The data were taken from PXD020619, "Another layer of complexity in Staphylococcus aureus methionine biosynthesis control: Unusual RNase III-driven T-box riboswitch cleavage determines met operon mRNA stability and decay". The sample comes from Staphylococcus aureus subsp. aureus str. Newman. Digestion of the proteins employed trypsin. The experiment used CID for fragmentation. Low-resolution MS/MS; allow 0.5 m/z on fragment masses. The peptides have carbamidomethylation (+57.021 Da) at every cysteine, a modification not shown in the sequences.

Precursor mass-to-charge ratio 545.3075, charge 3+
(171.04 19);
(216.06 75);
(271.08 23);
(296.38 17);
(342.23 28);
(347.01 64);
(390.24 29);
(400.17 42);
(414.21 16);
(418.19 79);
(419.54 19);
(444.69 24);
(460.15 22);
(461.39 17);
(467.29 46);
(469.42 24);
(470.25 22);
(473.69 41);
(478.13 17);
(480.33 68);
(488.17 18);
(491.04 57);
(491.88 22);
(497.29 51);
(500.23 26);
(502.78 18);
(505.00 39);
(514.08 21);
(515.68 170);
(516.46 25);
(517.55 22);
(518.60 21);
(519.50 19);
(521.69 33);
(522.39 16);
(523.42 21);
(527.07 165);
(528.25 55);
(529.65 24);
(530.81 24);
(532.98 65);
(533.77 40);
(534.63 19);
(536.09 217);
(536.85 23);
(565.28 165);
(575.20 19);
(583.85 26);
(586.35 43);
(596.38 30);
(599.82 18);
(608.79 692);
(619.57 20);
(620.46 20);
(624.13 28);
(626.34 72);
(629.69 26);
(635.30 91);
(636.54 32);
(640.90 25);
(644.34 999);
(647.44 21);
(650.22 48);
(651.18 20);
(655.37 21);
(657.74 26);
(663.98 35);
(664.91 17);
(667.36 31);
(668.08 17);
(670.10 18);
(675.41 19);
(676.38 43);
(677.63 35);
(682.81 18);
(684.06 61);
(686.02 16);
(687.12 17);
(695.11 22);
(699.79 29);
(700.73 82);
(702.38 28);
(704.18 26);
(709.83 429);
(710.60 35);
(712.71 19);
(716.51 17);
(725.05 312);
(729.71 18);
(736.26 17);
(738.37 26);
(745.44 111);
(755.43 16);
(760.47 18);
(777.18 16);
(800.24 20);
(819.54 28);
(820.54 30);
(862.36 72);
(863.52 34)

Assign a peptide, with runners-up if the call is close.
SGAMASVAPIISEVK(+8)R(+10) 0.99

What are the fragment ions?
b3 at 216.06 | b4 at 347.01 | b5 at 418.19 | y9++ at 515.68 | y10++ at 565.28 | y11++ at 608.79 | y12-H2O++ at 635.30 | y12++ at 644.34 | y13-H2O++ at 700.73 | y13++ at 709.83 | b15++ at 725.05 | y14++ at 745.44